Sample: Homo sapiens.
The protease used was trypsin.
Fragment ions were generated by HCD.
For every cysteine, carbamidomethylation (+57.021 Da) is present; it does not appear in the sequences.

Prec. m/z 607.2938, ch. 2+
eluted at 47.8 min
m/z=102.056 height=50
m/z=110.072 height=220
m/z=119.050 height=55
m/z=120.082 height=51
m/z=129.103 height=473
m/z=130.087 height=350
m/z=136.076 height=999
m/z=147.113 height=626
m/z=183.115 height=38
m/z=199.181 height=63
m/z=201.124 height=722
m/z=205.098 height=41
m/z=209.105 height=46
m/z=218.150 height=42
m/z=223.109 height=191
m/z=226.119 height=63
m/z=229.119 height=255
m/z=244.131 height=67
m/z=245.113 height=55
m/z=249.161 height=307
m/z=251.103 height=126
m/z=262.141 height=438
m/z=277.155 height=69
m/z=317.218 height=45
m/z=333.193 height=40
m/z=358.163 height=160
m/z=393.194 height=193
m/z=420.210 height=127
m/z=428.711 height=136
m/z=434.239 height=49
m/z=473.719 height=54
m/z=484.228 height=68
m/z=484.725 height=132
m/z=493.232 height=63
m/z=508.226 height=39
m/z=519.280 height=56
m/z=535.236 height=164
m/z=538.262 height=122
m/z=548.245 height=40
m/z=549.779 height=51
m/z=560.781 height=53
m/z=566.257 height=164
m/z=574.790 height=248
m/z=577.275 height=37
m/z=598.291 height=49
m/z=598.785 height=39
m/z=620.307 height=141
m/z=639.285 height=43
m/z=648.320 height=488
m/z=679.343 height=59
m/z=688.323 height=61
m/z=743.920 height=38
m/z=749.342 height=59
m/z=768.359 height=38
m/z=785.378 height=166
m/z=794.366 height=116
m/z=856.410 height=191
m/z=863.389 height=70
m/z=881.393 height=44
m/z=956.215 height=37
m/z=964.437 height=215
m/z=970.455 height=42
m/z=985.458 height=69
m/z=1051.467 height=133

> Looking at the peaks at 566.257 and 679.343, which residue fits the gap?
That is a gap of 113.086, so it matches leucine or isoleucine (L/I) (residue mass 113.084).

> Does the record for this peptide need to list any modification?
Yes. On the peptide: deamidation on N10.

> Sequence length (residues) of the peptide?
The peptide has 11 residues.

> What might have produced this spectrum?
DLEAHIDSAN(deam)K (99%)

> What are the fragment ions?
ion	m/z
a2	201.124
y1	147.113
y6	648.320
y1-H2O	129.103
y2	262.141
y1-NH3	130.087
b2	229.119
H immonium	110.072
y7^2	393.194
y8	856.410
y7	785.378
y5	535.236
b5	566.257
b3	358.163
y8^2	428.711
y9-NH3^2	484.725
y4	420.210
a5	538.262
b7	794.366
b8-H2O	863.389
y9	985.458
y9-H2O^2	484.228
y2-H2O	244.131
y9^2	493.232
b6	679.343
y2-NH3	245.113
y10^2	549.779
E immonium	102.056
p-H2O^2	598.291
int AH	209.105
b8	881.393
b5-H2O	548.245
p-NH3^2	598.785
y7-NH3	768.359
Probably mixed in: YSTNEGETWK (2+), giving b2 251.103, y2 333.193, y3 434.239, y5 620.307, y6 749.342, y8 964.437, y9 1051.467